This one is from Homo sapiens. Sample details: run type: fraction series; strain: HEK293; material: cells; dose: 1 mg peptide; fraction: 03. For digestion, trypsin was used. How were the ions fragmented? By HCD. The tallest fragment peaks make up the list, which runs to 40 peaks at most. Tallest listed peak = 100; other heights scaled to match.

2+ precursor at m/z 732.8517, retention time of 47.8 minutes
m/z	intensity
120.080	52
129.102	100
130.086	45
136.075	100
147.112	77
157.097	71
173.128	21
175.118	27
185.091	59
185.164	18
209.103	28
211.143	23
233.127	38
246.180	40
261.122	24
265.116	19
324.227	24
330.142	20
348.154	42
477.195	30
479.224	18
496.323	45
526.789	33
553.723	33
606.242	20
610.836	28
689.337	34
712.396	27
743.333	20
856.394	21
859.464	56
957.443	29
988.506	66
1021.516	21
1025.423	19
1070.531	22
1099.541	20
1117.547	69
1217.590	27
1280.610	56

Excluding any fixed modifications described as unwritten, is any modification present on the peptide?
Yes. Mods: deamidation on Q4.

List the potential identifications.
SPYQ[Deamidated]EFTDHLVK
Estimated confidence: 99%
Could also be: n/a

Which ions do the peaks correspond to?
120.080: Imm-F; 129.102: y1-H2O; 130.086: y1-NH3; 136.075: Imm-Y; 147.112: y1; 157.097: a2; 185.091: b2; 233.127: int. PY-CO; 246.180: y2; 261.122: int. PY; 330.142: b3-H2O; 348.154: b3; 477.195: b4; 496.323: y4; 553.723: b9 2+; 606.242: b5; 689.337: y11 2+; 712.396: y6; 859.464: y7; 988.506: y8; 1099.541: y9-H2O; 1117.547: y9; 1280.610: y10